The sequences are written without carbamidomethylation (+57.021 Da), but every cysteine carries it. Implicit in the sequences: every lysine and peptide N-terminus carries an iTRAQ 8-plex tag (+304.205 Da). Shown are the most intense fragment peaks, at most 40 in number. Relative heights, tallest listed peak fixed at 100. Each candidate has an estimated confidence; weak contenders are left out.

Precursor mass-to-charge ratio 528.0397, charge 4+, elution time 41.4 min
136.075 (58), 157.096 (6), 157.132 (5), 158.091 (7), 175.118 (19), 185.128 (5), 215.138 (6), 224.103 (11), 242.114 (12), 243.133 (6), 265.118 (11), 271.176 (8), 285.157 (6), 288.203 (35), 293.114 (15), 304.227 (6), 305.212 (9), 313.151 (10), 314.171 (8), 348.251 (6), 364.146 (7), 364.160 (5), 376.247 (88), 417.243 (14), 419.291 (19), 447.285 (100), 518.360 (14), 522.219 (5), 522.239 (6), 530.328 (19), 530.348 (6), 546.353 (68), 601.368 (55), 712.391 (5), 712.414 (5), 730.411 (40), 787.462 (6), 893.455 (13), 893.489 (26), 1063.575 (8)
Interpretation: AAVPSGASTGIYEALELR
Match confidence: very high, 99%
Formula: C86[13C]7H153N24[15N]O30
Mass error: -5.8 ppm
Explained intensity: 92%
Backbone bonds with an ion: 12 of 17
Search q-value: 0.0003
Neutral mass: 2108.130 Da
Marked peaks: [(136.075, "Imm-Y"), (157.132, "AL-CO internal"), (158.091, "y1-NH3"), (175.118, "y1"), (185.128, "AL internal"), (215.138, "LE-CO internal"), (224.103, "PSG-H2O internal"), (242.114, "PSG internal"), (243.133, "LE internal"), (265.118, "YE-CO internal"), (271.176, "y2-NH3"), (288.203, "y2"), (293.114, "YE internal"), (305.212, "intact tag"), (313.151, "PSGA internal"), (314.171, "EAL internal"), (348.251, "a1"), (364.146, "YEA internal"), (376.247, "b1"), (417.243, "y3"), (419.291, "a2"), (447.285, "b2"), (518.360, "a3"), (530.328, "y4"), (546.353, "b3"), (601.368, "y5"), (712.391, "y6-H2O"), (730.411, "y6"), (787.462, "b6"), (893.489, "y7"), (1063.575, "y9")]

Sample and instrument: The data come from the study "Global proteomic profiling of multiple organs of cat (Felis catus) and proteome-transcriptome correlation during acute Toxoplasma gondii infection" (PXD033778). The sample was obtained from Felis catus. Experimental condition: time: 7 days post-infection. For digestion, trypsin was used. MS/MS acquired on TripleTOF 5600.